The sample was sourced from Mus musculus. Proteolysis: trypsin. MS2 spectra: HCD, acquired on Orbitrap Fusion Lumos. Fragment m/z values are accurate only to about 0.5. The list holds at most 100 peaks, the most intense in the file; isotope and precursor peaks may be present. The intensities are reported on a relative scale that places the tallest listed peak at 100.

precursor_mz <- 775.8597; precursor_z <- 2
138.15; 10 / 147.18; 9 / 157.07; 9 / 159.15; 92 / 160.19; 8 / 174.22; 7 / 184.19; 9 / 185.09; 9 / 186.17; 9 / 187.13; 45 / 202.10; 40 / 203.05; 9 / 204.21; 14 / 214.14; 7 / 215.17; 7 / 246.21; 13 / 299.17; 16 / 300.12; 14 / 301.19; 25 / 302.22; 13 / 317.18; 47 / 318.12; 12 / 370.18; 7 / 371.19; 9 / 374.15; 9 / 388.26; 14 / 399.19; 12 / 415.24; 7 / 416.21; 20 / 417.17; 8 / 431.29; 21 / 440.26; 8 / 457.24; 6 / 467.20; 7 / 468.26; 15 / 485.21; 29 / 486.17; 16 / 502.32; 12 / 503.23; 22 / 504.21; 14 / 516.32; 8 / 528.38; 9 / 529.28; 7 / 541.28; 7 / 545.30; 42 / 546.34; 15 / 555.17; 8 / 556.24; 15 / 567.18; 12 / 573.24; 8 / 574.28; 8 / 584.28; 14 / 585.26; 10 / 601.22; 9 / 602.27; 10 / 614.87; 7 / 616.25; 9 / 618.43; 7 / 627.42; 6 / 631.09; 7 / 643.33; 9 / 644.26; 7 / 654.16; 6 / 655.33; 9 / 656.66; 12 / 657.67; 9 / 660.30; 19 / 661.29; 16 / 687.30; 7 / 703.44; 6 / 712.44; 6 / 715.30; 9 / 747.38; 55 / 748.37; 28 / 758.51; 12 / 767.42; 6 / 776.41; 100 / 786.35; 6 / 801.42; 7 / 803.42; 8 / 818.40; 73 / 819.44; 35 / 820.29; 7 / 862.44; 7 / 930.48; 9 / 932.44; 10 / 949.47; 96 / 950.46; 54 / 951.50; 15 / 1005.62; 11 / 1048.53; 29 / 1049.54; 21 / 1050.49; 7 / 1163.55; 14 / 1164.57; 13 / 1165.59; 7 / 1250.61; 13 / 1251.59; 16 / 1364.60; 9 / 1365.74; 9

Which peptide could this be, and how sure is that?
SVNSDVMASDNGGAVK
Confidence in the match: almost certain

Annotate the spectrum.
147.18	y1
159.15	a2
187.13	b2
246.21	y2
299.17	y3-H2O
301.19	b3
317.18	y3
370.18	b4-H2O
371.19	b4-NH3
374.15	y4 or y8++
388.26	b4
431.29	y5
485.21	b5-H2O
503.23	b5
545.30	y6
546.34	y6 isotope
584.28	b6-H2O
602.27	b6
643.33	y7-NH3
660.30	y7
715.30	b7-H2O
747.38	y8
748.37	y8 isotope
786.35	b8-H2O
801.42	y9-NH3
818.40	y9
819.44	y9 isotope
932.44	y10-NH3
949.47	y10
950.46	y10 isotope
1048.53	y11
1049.54	y11 isotope
1163.55	y12
1164.57	y12 isotope
1250.61	y13
1364.60	y14
1365.74	y14 isotope